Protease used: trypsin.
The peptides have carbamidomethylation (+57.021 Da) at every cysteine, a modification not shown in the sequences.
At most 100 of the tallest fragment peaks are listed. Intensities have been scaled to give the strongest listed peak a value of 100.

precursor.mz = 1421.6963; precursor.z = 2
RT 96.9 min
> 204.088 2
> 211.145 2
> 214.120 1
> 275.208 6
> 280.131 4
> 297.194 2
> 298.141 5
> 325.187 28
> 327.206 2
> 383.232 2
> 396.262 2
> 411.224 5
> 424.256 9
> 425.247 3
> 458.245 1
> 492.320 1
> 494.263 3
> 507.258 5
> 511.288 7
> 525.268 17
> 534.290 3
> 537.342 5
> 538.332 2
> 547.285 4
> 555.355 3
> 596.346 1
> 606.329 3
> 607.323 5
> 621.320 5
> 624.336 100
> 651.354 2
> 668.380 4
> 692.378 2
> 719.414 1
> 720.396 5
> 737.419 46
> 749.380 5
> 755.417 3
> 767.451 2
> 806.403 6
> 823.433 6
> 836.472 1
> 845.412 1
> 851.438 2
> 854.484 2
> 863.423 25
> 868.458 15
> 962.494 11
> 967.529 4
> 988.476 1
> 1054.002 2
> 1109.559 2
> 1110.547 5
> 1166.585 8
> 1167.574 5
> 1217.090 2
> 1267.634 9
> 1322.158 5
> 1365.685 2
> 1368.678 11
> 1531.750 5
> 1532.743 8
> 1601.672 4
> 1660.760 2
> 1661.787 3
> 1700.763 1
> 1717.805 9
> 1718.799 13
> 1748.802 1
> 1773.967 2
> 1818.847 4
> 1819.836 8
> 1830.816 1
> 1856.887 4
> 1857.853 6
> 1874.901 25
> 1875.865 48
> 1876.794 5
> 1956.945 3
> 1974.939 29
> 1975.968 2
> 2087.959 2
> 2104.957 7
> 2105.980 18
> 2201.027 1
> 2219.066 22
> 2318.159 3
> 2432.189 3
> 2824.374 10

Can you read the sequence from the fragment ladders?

Precursor m/z = 1421.6963, charge = 2+, neutral mass = 2841.378 Da.

Series: y; read from: C-terminus; start: water plus a proton (19.018):
y2 275.208: +256.190 = maybe K + K
y ion 534.290: +259.082 = a gap that fits C(+57.02) + V, or M + Q (order open)
y ion 621.320: +87.030 = S
y ion 749.380: +128.060 = a gap that fits Q, or A + G (order open)
y ion 806.403: +57.023 = G
y ion 863.423: +57.020 = G
y ion 962.494: +99.071 = V
y ion 1109.559: +147.065 = F
y ion 1166.585: +57.026 = G
y ion 1267.634: +101.049 = T
y ion 1368.678: +101.044 = T
y ion 1531.750: +163.072 = Y
y ion 1717.805: +186.055 = a gap that fits A + D, or E + G (order open)
y ion 1818.847: +101.042 = T
y ion 1875.865: +57.018 = G
y ion 1974.939: +99.074 = V
y ion 2105.980: +131.041 = M
y ion 2219.066: +113.086 = L/I
y ion 2432.189: +213.123 = a gap that fits G + R, or N + V (order open)
Intact peptide (MH+) less the final y ion: 410.20 = an unread stretch

The b series is read from the N-terminus and starts from a proton (1.007):
b ion 298.141: +297.134 = an unread stretch
b ion 411.224: +113.083 = L/I
b ion 525.268: +114.044 = N
b ion 624.336: +99.068 = V
b ion 737.419: +113.083 = L/I
b ion 868.458: +131.039 = M
b ion 967.529: +99.071 = V

Sequence with mass gaps: {297.134}LNVLMVGT{186.055}YTTGFVGG{128.060}S{259.082}{256.190}. L = Leu or Ile.

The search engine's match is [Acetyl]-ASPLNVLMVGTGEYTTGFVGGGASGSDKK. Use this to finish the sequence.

297.134 = [Acetyl]-ASP (calculated 297.132)
186.055 = GE (calculated 186.064)
128.060 = GA (calculated 128.059)
259.082 = GSD (calculated 259.080)
256.190 = KK (calculated 256.190)
The peptide's calculated mass is 2841.385 Da.

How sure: 0.99
Assigned peaks:
| m/z | ion |
|---|---|
| 211.145 | int PL |
| 214.120 | int NV |
| 275.208 | y2 |
| 280.131 | b3-H2O |
| 298.141 | b3 |
| 325.187 | int PLN |
| 327.206 | int LNV |
| 383.232 | a4 |
| 411.224 | b4 |
| 424.256 | int PLNV |
| 458.245 | int NVLM |
| 507.258 | b5-H2O |
| 525.268 | b5 |
| 534.290 | y5 |
| 537.342 | int PLNVL |
| 606.329 | b6-H2O |
| 621.320 | y6 |
| 624.336 | b6 |
| 668.380 | int PLNVLM |
| 719.414 | b7-H2O |
| 720.396 | b7-NH3 |
| 737.419 | b7 |
| 749.380 | y8 |
| 806.403 | y9 |
| 845.412 | y10-H2O |
| 851.438 | b8-NH3 |
| 863.423 | y10 |
| 868.458 | b8 |
| 962.494 | y11 |
| 967.529 | b9 |
| 1109.559 | y12 |
| 1166.585 | y13 |
| 1267.634 | y14 |
| 1368.678 | y15 |
| 1531.750 | y16 |
| 1532.743 | y16 M+1 |
| 1700.763 | y18-NH3 |
| 1717.805 | y18 |
| 1718.799 | y18 M+1 |
| 1818.847 | y19 |
| 1819.836 | y19 M+1 |
| 1857.853 | y20-H2O |
| 1875.865 | y20 |
| 1956.945 | y21-H2O |
| 1974.939 | y21 |
| 2087.959 | y22-H2O |
| 2105.980 | y22 |
| 2219.066 | y23 |
| 2318.159 | y24 |
| 2432.189 | y25 |